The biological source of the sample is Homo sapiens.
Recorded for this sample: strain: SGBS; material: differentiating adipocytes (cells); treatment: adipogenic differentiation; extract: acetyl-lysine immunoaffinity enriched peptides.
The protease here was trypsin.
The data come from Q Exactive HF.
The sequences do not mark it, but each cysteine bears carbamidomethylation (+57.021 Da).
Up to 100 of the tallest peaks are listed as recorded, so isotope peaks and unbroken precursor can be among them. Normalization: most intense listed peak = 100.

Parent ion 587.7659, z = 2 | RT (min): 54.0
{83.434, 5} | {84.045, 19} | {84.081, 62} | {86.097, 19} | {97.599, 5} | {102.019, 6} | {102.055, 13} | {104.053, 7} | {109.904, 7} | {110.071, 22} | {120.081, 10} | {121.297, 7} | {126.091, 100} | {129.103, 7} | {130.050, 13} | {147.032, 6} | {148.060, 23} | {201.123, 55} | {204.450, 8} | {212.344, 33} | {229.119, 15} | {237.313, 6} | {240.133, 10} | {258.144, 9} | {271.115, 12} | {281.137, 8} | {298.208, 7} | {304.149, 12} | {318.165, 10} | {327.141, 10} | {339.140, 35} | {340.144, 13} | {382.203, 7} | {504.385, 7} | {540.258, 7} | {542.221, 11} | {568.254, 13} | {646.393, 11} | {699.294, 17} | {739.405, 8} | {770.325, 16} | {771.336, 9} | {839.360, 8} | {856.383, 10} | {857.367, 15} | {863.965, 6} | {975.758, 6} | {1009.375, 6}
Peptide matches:
* DLMAHMASK[Acetyl]E | confident
Formula: C48H79N13O17S2
Calculated monoisotopic mass: 1173.5158 Da
Precursor error: +1.2 ppm
Protein: Glyceraldehyde-3-phosphate dehydrogenase (GAPDH, P04406)
Residues: 326-335
Taxon: Homo sapiens
Precursor neutral mass: 1173.517 Da
Cleavage: one end was not made by the enzyme
Peak labels:
148.060: y1
318.165: y2
229.119: b2
568.254: b5
699.294: b6
770.325: b7
857.367: b8
130.050: y1-18
839.360: b8-18
201.123: a2
540.258: a5
340.144: int(MAH)
84.045: imm E-18
86.097: imm L/I
102.055: imm E
104.053: imm M
110.071: imm H
126.091: imm K(ac)-17